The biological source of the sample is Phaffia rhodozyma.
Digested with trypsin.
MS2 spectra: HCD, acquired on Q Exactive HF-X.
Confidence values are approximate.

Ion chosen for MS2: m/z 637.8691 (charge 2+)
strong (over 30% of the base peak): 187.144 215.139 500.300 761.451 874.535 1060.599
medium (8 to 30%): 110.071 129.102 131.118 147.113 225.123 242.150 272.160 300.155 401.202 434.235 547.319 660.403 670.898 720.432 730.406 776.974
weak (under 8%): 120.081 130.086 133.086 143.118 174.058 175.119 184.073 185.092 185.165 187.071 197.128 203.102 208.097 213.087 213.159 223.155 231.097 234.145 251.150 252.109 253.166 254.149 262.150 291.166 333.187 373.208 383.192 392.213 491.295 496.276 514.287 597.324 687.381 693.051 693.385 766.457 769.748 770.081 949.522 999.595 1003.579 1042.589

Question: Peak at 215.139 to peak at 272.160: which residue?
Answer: They sit 57.021 apart, and that matches glycine (G) (residue mass 57.021).

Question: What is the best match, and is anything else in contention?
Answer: TLGELTILTASR
Assignment confidence: 0.99

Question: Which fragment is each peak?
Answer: 175.12 is y1; 262.15 is y2; 333.19 is y3; 434.24 is y4; 547.32 is y5; 660.40 is y6; 761.45 is y7; 874.54 is y8; 1003.58 is y9; 1060.60 is y10; 215.14 is b2; 272.16 is b3; 401.20 is b4; 514.29 is b5; 1042.59 is y10-H2O; 197.13 is b2-H2O; 254.15 is b3-H2O; 383.19 is b4-H2O; 496.28 is b5-H2O; 597.32 is b6-H2O; 187.14 is a2; 373.21 is a4; 187.07 is internal GE; 300.16 is internal LGE

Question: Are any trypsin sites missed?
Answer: No missed sites.

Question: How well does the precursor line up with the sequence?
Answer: With a calculated m/z of 637.8694, the error comes to -0.4 ppm.

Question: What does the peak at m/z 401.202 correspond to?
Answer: Ion b4 is the peak at m/z 401.202: the first 4 residues (TLGE), charge 1+.

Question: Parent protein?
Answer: Cyp51F1 (CYP51, A0A0F6RA04), residues 202 to 213.